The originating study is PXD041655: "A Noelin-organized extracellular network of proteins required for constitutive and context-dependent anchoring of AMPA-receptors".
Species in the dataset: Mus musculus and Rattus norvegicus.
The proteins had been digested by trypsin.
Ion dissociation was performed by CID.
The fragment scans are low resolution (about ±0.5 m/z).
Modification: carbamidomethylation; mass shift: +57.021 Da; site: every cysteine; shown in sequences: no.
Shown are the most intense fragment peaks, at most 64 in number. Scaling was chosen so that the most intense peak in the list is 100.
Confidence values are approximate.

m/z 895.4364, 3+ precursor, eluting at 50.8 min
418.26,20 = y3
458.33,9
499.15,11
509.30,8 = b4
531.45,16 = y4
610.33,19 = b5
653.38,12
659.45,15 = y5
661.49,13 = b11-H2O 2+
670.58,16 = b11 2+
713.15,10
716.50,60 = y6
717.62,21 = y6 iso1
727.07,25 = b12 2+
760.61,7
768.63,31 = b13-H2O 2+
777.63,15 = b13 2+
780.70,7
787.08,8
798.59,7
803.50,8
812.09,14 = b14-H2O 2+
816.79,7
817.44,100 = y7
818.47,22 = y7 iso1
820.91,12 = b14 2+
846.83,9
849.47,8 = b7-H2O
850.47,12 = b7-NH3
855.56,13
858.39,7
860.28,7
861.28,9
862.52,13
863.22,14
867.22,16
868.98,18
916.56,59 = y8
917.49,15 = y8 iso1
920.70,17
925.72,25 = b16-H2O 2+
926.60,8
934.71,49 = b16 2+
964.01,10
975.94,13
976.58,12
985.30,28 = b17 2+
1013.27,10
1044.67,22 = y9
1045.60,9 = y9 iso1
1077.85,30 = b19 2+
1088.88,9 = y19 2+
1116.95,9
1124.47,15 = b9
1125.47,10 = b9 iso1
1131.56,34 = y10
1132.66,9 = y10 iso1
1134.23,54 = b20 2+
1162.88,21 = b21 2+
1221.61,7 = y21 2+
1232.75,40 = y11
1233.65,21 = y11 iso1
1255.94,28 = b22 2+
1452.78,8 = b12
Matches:
* (fo)-SQHQTKEEQSQITSQVTGQIGWR [40%]
* S(fo)QHQTKEEQSQITSQVTGQIGWR [25%]
* SQHQTK(fo)EEQSQITSQVTGQIGWR [20%]
Protein's organism: Mus musculus